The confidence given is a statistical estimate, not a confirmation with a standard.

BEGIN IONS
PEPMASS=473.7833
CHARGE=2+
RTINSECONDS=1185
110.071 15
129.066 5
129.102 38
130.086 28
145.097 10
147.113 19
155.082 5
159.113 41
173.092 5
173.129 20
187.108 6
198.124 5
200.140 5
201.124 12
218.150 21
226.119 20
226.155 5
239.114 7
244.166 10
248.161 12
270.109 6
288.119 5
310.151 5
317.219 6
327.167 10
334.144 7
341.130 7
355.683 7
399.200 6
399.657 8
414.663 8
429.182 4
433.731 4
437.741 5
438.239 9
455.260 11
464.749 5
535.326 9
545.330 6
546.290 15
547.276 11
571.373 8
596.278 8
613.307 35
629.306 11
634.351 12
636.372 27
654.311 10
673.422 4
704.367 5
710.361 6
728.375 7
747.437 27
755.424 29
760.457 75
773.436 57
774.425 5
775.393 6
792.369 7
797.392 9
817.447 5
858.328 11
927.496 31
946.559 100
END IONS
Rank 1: SVSKLSTPK
P(correct): 60%
Other contenders: SVSNVVITK (prob. 40%)
Measured neutral mass: 945.552 Da
Ion assignments, taking the likeliest candidate: 129.102 -> y1-H2O, 130.086 -> y1-NH3, 147.113 -> y1, 159.113 -> a2, 187.108 -> b2, 226.155 -> y2-H2O, 244.166 -> y2, 545.330 -> y5, 673.422 -> y6, 760.457 -> y7, 946.559 -> p
Apparently also in the isolation window: ATHTAFVAK/2 at m/z 473.26, with 173.092 -> b2, 218.150 -> y2, 310.151 -> b3, 317.219 -> y3, 535.326 -> y5, 629.306 -> b6, 636.372 -> y6, 728.375 -> b7, 773.436 -> y7

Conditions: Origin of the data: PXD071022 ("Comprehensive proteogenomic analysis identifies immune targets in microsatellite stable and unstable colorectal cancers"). The sample originates from Homo sapiens. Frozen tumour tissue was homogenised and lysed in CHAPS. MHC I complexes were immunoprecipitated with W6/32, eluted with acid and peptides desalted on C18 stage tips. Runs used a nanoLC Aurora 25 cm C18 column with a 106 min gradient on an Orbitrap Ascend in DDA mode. Recorded for this sample: material: primary tumor tissue (colon); clinical group: gastrointestinal stromal tumor; extract: HLA class I peptides (W6/32 immunoprecipitation). The workflow contained no protease digestion step. Instrument for these spectra: Orbitrap Ascend.